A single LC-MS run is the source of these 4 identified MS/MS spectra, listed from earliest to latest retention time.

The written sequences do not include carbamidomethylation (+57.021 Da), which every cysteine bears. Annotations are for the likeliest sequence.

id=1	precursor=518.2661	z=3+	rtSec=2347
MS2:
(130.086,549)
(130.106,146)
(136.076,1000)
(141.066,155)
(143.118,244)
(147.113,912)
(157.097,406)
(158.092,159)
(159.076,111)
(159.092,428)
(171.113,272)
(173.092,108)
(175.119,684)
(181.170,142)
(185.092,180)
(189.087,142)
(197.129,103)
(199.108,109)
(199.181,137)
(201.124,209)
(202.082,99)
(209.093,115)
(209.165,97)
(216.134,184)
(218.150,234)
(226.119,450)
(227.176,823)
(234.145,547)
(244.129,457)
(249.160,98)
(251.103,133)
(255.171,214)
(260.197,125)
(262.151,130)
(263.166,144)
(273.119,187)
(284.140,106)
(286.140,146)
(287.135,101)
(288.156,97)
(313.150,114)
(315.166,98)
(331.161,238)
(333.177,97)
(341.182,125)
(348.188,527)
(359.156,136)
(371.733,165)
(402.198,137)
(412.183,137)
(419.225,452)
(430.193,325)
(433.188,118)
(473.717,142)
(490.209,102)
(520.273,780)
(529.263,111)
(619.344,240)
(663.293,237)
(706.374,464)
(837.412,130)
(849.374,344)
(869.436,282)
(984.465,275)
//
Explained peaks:
| m/z | ion |
|---|---|
| 130.086 | y(1)-NH3+ |
| 136.076 | Y immonium |
| 143.118 | int VA-CO |
| 147.113 | y(1)+ |
| 171.113 | int VA |
| 173.092 | int TA |
| 201.124 | int VT |
| 202.082 | int NS |
| 216.134 | y(2)-H2O+ |
| 227.176 | a(2)+ |
| 234.145 | y(2)+ |
| 244.129 | int DK |
| 251.103 | int YS |
| 255.171 | b(2)+ |
| 273.119 | int ANS |
| 286.140 | int VAD |
| 287.135 | int TAN |
| 288.156 | int SVT |
| 315.166 | int ADK |
| 331.161 | y(3)-NH3+ |
| 348.188 | y(3)+ |
| 359.156 | int DKD |
| 402.198 | y(4)-NH3+ |
| 419.225 | y(4)+ |
| 430.193 | int ADKD |
| 520.273 | y(5)+ |
| 619.344 | y(6)+ |
| 706.374 | y(7)+ |
| 869.436 | y(8)+ |
| 984.465 | y(9)+ |
Leading candidate: [Acetyl]-IVADKDYSVTANSK (99%)
Mass error: -1.0 ppm; Bond coverage: 10 of 13

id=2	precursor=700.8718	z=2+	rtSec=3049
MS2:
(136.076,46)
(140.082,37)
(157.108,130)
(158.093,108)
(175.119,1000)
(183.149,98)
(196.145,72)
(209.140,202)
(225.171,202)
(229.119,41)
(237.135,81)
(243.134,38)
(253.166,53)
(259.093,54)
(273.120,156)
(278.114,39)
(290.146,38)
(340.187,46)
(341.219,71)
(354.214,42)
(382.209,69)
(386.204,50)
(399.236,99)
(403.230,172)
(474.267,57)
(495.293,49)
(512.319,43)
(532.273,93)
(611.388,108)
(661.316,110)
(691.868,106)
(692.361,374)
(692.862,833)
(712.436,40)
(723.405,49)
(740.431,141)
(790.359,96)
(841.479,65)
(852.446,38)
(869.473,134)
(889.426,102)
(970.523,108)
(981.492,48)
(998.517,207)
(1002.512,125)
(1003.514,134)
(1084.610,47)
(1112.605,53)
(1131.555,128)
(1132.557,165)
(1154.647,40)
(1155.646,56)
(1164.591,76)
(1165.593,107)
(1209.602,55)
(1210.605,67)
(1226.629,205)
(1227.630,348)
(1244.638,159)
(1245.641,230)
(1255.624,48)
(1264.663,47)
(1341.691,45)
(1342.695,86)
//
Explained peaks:
| m/z | ion |
|---|---|
| 157.108 | y(1)-H2O+ |
| 158.093 | y(1)-NH3+ |
| 175.119 | y(1)+ |
| 229.119 | int VE |
| 243.134 | int IQ[Deamidated] |
| 253.166 | b(2)-NH3+ |
| 259.093 | int EE |
| 273.120 | y(2)-NH3+ |
| 290.146 | y(2)+ |
| 382.209 | b(3)-NH3+ |
| 386.204 | y(3)-NH3+ |
| 399.236 | b(3)+ |
| 403.230 | y(3)+ |
| 495.293 | b(4)-NH3+ |
| 512.319 | b(4)+ |
| 532.273 | y(4)+ |
| 611.388 | b(5)+ |
| 661.316 | y(5)+ |
| 691.868 | parent-H2O++ |
| 692.361 | parent-NH3++ |
| 712.436 | a(6)+ |
| 723.405 | b(6)-NH3+ |
| 740.431 | b(6)+ |
| 790.359 | y(6)+ |
| 841.479 | a(7)+ |
| 852.446 | b(7)-NH3+ |
| 869.473 | b(7)+ |
| 889.426 | y(7)+ |
| 970.523 | a(8)+ |
| 981.492 | b(8)-NH3+ |
| 998.517 | b(8)+ |
| 1002.512 | y(8)+ |
| 1003.514 | y(8)+ iso1 |
| 1131.555 | y(9)+ |
| 1132.557 | y(9)+ iso1 |
| 1209.602 | b(10)-NH3+ |
| 1210.605 | b(10)-NH3+ iso1 |
| 1226.629 | b(10)+ |
| 1244.638 | y(10)+ |
| 1245.641 | y(10)+ iso1 |
Leading candidate: RIQ[Deamidated]LVEEELDR (99%)
Mass error: -1.2 ppm; Bond coverage: 10 of 10

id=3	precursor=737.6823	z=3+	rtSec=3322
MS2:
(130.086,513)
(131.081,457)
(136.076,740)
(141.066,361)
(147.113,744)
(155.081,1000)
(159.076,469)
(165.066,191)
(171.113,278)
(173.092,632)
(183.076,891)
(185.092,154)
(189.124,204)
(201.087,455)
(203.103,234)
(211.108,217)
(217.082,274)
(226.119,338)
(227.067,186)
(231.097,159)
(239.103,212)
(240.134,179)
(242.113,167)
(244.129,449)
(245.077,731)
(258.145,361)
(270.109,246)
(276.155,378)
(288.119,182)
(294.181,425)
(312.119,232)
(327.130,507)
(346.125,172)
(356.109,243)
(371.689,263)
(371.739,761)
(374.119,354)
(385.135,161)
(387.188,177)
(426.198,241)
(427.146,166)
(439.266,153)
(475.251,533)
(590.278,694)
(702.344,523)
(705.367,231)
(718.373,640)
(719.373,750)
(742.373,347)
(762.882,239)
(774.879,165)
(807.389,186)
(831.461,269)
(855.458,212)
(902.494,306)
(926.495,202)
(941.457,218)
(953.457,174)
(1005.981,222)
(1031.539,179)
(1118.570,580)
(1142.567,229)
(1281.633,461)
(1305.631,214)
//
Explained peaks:
| m/z | ion |
|---|---|
| 130.086 | y(1)-NH3+ |
| 136.076 | Y immonium |
| 147.113 | y(1)+ |
| 173.092 | a(2)+ |
| 183.076 | b(2)-H2O+ |
| 201.087 | b(2)+ |
| 203.103 | int TE-CO |
| 217.082 | int SE |
| 227.067 | int ED-H2O |
| 231.097 | int TE |
| 244.129 | int DK |
| 245.077 | int ED |
| 258.145 | y(2)-H2O+ |
| 270.109 | int SEA-H2O |
| 276.155 | y(2)+ |
| 288.119 | int SEA |
| 312.119 | b(3)-H2O+ |
| 346.125 | int TED |
| 356.109 | int EDE-H2O |
| 374.119 | int EDE |
| 387.188 | y(3)-NH3+ |
| 427.146 | b(4)-H2O+ |
| 475.251 | y(4)+ |
| 590.278 | y(5)+ |
| 705.367 | y(12)++ |
| 718.373 | y(6)+ |
| 762.882 | y(13)++ |
| 831.461 | y(7)+ |
| 902.494 | y(8)+ |
| 941.457 | y(16)++ |
| 1005.981 | y(17)++ |
| 1031.539 | y(9)+ |
| 1118.570 | y(10)+ |
| 1281.633 | y(11)+ |
Leading candidate: [Acetyl]-GTEDELDKYSEALKDAQEK (99%)
Mass error: +1.1 ppm; Bond coverage: 14 of 18

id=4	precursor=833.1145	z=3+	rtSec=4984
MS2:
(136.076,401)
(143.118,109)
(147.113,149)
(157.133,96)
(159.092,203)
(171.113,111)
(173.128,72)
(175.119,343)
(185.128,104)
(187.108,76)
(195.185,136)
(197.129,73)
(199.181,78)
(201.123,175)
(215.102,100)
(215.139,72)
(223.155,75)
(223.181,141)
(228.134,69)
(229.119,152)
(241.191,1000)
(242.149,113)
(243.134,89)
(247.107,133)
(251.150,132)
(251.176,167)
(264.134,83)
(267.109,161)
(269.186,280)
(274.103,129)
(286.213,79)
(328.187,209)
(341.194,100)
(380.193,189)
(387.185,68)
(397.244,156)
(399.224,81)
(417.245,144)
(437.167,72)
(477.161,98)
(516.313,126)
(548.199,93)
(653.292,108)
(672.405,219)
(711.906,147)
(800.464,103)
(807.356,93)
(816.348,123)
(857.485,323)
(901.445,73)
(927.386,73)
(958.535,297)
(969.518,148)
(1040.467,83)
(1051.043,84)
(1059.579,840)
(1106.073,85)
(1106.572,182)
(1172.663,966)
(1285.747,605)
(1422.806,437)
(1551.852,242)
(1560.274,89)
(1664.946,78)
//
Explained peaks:
| m/z | ion |
|---|---|
| 136.076 | Y immonium |
| 157.133 | int AL-CO |
| 175.119 | y(1)+ |
| 185.128 | int AL |
| 197.129 | int LT-H2O |
| 215.139 | int LT |
| 223.155 | int HL-CO |
| 241.191 | a(2)+ |
| 242.149 | int LQ |
| 243.134 | int LE |
| 251.150 | int HL |
| 251.176 | b(2)-H2O+ |
| 267.109 | int EH |
| 269.186 | b(2)+ |
| 274.103 | int SDA |
| 380.193 | int LEH |
| 387.185 | int SDAL |
| 397.244 | b(3)+ |
| 417.245 | y(3)+ |
| 437.167 | int YSDA |
| 516.313 | y(4)+ |
| 672.405 | y(6)+ |
| 711.906 | y(13)++ |
| 800.464 | y(7)+ |
| 857.485 | y(8)+ |
| 958.535 | y(9)+ |
| 969.518 | y(18)++ |
| 1051.043 | y(19)++ |
| 1059.579 | y(10)+ |
| 1106.073 | y(20)-H2O++ |
| 1106.572 | y(20)-NH3++ |
| 1172.663 | y(11)+ |
| 1285.747 | y(12)+ |
| 1422.806 | y(13)+ |
| 1551.852 | y(14)+ |
| 1664.946 | y(15)+ |
Leading candidate: [Acetyl]-LLQYSDALEHLLTTGQGVVLER (99%)
Mass error: -0.3 ppm; Bond coverage: 16 of 21

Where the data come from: Organism of origin: Homo sapiens. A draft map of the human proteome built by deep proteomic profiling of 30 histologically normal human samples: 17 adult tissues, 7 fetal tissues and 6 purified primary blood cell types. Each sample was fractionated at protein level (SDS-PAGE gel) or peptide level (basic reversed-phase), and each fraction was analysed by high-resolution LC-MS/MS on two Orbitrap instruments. Conditions of this sample: clinical group: histologically normal; time: fetal; material: heart; extract: SDS-PAGE gel protein fractionation; method: gel fractionation, LTQ Orbitrap Velos; fraction: 18. Peptides were produced with trypsin as the protease. How were the ions fragmented? By HCD.